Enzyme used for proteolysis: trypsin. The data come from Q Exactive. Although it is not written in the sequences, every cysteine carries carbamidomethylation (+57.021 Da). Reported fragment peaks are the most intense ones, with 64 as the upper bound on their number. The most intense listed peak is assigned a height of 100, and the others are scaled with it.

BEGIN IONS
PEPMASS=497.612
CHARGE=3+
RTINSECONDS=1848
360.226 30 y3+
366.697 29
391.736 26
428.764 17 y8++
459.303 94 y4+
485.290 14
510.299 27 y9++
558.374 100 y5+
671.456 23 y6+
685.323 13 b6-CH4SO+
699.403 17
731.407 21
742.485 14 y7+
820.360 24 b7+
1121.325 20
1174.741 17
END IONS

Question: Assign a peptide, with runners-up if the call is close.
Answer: M[+15.9949]PNIYNALVVKGR, probability 0.99

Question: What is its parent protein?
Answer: ATP synthase subunit beta, chloroplastic (atpB, P19366), residues 40 to 52.

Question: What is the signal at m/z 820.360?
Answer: The peak at m/z 820.360 belongs to b7+, i.e. the first 7 residues (MPNIYNA), charge 1+.

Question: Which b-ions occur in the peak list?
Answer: b7.

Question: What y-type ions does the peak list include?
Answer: y3, y4, y5, y6, y7, y8 and y9.